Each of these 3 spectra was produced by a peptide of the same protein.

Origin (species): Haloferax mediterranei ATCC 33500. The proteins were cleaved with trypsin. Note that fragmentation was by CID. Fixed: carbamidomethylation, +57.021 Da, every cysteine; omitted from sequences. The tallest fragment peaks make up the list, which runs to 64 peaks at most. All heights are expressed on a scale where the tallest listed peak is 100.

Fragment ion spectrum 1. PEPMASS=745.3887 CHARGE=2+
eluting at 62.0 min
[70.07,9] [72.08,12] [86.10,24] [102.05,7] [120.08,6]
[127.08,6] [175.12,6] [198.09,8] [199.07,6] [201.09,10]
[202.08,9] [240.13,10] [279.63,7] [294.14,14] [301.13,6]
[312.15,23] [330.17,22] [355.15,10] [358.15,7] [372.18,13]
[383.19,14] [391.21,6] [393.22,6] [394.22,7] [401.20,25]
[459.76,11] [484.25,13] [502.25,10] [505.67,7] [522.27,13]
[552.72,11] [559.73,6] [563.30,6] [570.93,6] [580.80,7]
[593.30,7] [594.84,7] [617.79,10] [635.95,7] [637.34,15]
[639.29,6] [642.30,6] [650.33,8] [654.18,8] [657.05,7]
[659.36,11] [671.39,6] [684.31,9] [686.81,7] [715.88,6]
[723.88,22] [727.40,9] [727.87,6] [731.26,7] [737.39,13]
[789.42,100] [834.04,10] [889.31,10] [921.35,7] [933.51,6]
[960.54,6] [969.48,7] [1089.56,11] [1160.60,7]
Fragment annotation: 70.07 [immonium P] | 72.08 [immonium V] | 86.10 [immonium L/I] | 120.08 [immonium F] | 175.12 [y1] | 199.07 [b2-H2O] | 201.09 [int AE] | 312.15 [b3-H2O] | 330.17 [b3] | 383.19 [b4-H2O] | 393.22 [y3] | 401.20 [b4] | 522.27 [y4] | 580.80 [y10++] | 593.30 [y5] | 637.34 [y11++] | 684.31 [b6-NH3] | 789.42 [y7] | 960.54 [y8] | 1089.56 [y9] | 1160.60 [y10]
Putative IDs:
1. ESLAEK[Carbamyl]PVAEFAR | very likely, 90%

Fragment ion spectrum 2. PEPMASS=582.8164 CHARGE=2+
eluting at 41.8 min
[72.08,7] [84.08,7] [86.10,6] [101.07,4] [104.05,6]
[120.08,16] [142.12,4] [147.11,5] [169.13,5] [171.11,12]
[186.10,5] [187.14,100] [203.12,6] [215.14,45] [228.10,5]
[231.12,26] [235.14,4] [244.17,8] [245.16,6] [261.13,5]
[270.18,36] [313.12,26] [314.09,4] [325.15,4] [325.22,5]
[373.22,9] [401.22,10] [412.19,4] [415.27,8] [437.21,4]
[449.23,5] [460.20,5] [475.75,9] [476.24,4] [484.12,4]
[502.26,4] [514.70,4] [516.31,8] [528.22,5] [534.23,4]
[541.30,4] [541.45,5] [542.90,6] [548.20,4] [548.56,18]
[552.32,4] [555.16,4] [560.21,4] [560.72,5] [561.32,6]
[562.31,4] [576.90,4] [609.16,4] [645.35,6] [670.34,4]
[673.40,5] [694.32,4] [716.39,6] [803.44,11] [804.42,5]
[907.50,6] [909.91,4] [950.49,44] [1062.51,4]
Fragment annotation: 86.10 [immonium L/I] | 120.08 [immonium F] | 147.11 [y1] | 187.14 [a2] | 215.14 [b2] | 244.17 [y2] | 415.27 [y3] | 449.23 [b4] | 475.75 [y8++] | 502.26 [b5-H2O] | 516.31 [y4] | 645.35 [y5] | 716.39 [y6] | 803.44 [y7] | 950.49 [y8]
Putative IDs:
1. TIFSAETK[Carbamyl]PK | very likely, 85%

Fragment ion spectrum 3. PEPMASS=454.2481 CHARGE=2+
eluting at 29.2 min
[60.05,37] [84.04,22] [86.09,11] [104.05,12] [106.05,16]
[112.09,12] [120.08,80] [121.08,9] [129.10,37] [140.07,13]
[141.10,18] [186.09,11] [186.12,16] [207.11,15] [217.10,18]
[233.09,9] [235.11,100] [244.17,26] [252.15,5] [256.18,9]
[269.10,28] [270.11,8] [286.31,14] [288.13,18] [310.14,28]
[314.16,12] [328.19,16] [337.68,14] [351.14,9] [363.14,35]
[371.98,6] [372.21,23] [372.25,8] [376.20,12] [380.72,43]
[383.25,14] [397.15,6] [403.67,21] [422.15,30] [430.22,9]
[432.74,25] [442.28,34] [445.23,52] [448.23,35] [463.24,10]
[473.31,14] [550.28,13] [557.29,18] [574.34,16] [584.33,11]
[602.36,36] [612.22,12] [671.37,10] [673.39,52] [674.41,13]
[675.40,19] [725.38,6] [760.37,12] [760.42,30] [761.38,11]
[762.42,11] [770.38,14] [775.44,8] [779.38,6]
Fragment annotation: 60.05 [immonium S] | 84.04 [immonium E-H2O] | 120.08 [immonium F] | 207.11 [a2] | 217.10 [b2-H2O] | 235.11 [b2] | 244.17 [y2] | 328.19 [y6-H2O++] | 380.72 [y7++] | 473.31 [y4] | 584.33 [y5-H2O] | 602.36 [y5] | 673.39 [y6] | 760.42 [y7] | 761.38 [b7]
Putative IDs:
1. FSAETKPK | near certain, 99%

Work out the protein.
Phosphate ABC transporter periplasmic substrate-binding protein (pstS2, I3R759).

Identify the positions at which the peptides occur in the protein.
TIFSAETKPK (164-173), FSAETKPK (166-173), ESLAEKPVAEFAR (291-303).

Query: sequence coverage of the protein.
7% of the sequence (23 out of 344 residues).